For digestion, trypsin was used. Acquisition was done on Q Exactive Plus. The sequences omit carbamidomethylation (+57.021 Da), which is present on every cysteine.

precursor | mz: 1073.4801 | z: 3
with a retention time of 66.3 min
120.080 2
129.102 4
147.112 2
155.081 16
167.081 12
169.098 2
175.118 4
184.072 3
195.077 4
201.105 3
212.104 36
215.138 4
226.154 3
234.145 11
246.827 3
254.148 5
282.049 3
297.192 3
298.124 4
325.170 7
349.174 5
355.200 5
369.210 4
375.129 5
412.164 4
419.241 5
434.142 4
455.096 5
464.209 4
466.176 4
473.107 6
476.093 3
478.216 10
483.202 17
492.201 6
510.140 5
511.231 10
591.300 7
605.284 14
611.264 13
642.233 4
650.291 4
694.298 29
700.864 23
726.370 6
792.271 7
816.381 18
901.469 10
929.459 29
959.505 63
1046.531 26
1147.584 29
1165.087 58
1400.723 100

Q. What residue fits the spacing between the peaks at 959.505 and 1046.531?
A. Taking the difference yields 87.026, in agreement with serine (S), residue mass 87.032.

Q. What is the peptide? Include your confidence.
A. NS[+79.9663]PMAQT[+79.9663]PPCHLPNIPGVTSPGTLIEDSK
Certainty: firm, 99%

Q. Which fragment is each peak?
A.
- y1, 147.112
- y2, 234.145
- y3, 349.174
- y4, 478.216
- y5, 591.300
- y9, 959.505
- y10, 1046.531
- y11, 1147.584
- y14, 1400.723
- y14++, 700.864
- y22++, 1165.087
- b2, 282.049
- b4, 510.140
- y1-H2O, 129.102
- b2-H3PO4, 184.072
- b4-H3PO4, 412.164
- b5-H3PO4, 483.202
- b6-H3PO4, 611.264
- b7-H3PO4, 792.271
- b11-H3PO4++, 642.233
- internal-PG, 155.081
- internal-PN, 212.104
- internal-TL, 215.138
- internal-PGV, 254.148
- internal-PGVT, 355.200
- internal-PGTL, 369.210
- internal-PPCH, 492.201
- internal-PPCHL, 605.284

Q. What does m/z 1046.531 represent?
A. m/z 1046.531 is assigned as y10, that is, the last 10 residues (SPGTLIEDSK), charge 1+.